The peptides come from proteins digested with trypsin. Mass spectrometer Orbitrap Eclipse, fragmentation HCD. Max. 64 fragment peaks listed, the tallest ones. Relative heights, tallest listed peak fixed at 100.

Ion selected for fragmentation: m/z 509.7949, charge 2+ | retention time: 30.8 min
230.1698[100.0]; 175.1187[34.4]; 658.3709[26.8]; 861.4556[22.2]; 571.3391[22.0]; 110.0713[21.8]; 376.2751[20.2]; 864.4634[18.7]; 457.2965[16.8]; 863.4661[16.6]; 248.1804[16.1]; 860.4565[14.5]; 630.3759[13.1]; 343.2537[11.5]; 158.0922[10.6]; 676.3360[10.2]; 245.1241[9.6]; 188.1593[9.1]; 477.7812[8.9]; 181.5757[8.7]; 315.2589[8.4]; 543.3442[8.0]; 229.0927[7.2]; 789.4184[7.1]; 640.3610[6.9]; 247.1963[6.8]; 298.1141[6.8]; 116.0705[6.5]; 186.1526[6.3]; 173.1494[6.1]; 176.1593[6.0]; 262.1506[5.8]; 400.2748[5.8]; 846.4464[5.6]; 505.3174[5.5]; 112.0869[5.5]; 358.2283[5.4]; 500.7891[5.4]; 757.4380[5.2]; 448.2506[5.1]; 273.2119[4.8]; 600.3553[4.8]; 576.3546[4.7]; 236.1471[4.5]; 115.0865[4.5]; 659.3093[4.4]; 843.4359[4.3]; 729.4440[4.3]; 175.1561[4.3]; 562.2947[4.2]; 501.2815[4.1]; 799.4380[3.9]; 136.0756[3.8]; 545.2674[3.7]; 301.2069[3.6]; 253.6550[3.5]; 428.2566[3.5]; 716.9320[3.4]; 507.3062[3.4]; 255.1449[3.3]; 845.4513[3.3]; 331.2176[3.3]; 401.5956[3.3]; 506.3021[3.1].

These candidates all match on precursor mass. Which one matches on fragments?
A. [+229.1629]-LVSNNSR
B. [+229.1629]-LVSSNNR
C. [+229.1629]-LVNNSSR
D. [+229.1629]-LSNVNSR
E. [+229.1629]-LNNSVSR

[+229.1629]-LNNSVSR, listed as E.

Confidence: 0.99
Assignments:
mz,ion
175.1187,y1
262.1506,y2
448.2506,y4
562.2947,y5
676.3360,y6
343.2537,b1
457.2965,b2
571.3391,b3
658.3709,b4
757.4380,b5
158.0922,y1-17
245.1241,y2-17
545.2674,y5-17
659.3093,y6-17
640.3610,b4-18
315.2589,a1
543.3442,a3
630.3759,a4
729.4440,a5
500.7891,prec-18^2
501.2815,prec-17^2
112.0869,imm R-17
230.1698,tag ion